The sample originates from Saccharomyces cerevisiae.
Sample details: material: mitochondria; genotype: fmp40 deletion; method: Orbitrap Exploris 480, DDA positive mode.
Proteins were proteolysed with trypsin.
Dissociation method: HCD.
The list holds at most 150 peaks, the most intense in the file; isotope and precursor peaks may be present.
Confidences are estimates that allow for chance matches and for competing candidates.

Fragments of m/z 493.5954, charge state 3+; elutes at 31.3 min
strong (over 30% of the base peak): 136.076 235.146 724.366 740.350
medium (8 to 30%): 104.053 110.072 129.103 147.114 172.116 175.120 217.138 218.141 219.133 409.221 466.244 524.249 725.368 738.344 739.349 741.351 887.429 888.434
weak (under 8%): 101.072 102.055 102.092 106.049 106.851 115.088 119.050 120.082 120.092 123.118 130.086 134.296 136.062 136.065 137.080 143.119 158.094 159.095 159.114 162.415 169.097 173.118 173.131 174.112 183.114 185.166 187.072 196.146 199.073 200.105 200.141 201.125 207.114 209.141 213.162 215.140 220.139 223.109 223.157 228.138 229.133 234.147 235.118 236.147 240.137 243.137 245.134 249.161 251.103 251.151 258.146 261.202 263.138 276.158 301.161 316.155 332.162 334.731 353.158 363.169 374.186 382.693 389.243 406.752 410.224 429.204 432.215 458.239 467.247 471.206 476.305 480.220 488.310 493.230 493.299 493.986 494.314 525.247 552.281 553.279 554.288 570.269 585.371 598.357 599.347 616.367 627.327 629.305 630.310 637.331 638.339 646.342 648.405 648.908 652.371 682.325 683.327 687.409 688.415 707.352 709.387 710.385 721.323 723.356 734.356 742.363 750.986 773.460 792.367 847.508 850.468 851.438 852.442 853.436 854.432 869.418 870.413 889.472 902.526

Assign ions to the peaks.
147.11 y1 +K, 276.16 y2 +E, 389.24 y3 +I, 488.31 y4 +V, 616.37 y5 +Q, 687.41 y6 +A, 850.47 y7 +Y, 353.16 b3 +SQH, 466.24 b4 +L, 629.31 b5 +Y, 792.37 b6 +Y, 432.22 b7++ +A, 129.10 y1-H2O, 130.09 y1-NH3, 258.15 y2-H2O, 598.36 y5-H2O, 599.35 y5-NH3, 199.07 b2-NH3, 363.17 YAQ internal, 101.07 immonium Q, 102.06 immonium E, 110.07 immonium H, 136.08 immonium Y, 137.08 immonium Y iso1, 467.25 b4 iso1, 630.31 b5 iso1, 688.42 y6 iso1

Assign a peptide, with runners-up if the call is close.
SQHLYYAQVIEK
Estimated probability: 99%